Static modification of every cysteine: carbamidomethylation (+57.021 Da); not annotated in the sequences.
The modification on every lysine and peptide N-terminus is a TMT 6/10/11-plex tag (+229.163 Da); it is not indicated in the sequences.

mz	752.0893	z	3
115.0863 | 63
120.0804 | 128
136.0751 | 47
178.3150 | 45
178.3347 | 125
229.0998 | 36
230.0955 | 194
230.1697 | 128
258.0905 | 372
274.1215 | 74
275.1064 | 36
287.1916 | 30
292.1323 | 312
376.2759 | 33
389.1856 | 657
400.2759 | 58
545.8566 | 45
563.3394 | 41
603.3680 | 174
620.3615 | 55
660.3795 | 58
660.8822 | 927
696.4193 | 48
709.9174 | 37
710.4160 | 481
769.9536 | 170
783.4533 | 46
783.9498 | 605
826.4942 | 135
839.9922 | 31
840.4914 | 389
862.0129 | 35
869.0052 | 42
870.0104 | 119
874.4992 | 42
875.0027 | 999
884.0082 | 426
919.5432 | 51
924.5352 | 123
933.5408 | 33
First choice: GLYGIKDDVFLSVPCI
Match confidence: confident
Mods: only the fixed ones | Chemical formula: C99[13C]8H170N20[15N]2O28S | Explained intensity: 85% | Backbone bonds with an ion: 13 of 15 | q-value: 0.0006 | From protein: L-lactate dehydrogenase A chain (LDHA, P00338) | Protein positions: 279-294 | Taxon: Homo sapiens | Order not shown by the fragments: I5-K6, C15-I16
Annotation: 120.0804 = imm F | 136.0751 = imm Y | 230.0955 = int PC-CO | 230.1697 = whole tag | 258.0905 = int PC | 274.1215 = y2-H2O | 287.1916 = b1 | 292.1323 = y2 | 389.1856 = y3 | 400.2759 = b2 | 545.8566 = b6^2+ | 563.3394 = b3 | 603.3680 = b7^2+ | 620.3615 = b4 | 660.8822 = b8^2+ | 710.4160 = b9^2+ | 783.9498 = b10^2+ | 840.4914 = b11^2+ | 875.0027 = b12-H2O^2+ | 884.0082 = b12^2+ | 924.5352 = b13-H2O^2+ | 933.5408 = b13^2+

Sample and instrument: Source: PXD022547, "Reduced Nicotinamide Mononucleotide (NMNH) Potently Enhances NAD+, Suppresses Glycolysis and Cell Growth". Species sampled: Homo sapiens. The sample: material: cultured cells. The protease used was trypsin. Note that the data were acquired on Orbitrap Fusion Lumos with HCD fragmentation.